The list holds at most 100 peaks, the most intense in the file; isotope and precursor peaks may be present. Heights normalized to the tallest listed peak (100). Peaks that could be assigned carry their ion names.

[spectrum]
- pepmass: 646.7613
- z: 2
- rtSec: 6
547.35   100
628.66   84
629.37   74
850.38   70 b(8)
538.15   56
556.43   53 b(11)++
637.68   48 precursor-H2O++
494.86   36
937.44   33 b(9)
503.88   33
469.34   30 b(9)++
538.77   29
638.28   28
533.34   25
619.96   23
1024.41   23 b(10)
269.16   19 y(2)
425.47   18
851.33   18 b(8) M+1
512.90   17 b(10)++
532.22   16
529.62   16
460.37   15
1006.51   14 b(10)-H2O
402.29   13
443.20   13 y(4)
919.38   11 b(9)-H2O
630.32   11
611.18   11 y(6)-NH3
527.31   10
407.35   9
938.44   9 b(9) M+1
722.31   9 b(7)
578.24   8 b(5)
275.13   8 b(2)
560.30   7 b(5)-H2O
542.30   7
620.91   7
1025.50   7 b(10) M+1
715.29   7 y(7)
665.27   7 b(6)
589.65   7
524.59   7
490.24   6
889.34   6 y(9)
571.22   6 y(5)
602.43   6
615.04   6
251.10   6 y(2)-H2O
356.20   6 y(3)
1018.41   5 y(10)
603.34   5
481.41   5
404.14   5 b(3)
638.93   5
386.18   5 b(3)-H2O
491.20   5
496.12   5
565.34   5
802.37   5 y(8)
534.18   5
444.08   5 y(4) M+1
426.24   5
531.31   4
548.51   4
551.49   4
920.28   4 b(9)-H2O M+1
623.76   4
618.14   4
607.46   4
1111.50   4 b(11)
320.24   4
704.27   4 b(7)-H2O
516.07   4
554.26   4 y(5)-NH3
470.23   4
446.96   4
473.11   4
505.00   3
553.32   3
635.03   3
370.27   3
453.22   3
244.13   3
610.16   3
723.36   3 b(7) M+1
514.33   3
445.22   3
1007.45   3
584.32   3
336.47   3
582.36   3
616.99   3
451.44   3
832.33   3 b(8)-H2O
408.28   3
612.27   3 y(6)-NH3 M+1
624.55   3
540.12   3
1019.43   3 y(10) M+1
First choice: HHESSSGQSSSY
Confidence in the match: 99%
Mods: none
Calculated monoisotopic mass: 1291.5065 Da
Matched intensity: 39%
Protein: Hornerin (HRNR, Q86YZ3)
Residues whose order the peaks leave open: none

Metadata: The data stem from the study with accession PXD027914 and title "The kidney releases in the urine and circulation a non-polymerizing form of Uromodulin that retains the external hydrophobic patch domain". The sample comes from Homo sapiens. The study asks whether a non-polymerizing form of uromodulin that keeps the external hydrophobic patch (THP+EHP) exists in urine and serum. Uromodulin was immunoprecipitated from human urine (after removing polymerizing THP) or from serum and digested with trypsin or chymotrypsin to map its C terminus by LC-MS/MS with different fragmentation modes. Conditions of this sample: method: Orbitrap Fusion Lumos, chymotrypsin digest, CID. Peptides were produced with chymotrypsin as the protease. Fragmentation was done with CID. Low-resolution MS/MS; allow 0.5 m/z on fragment masses.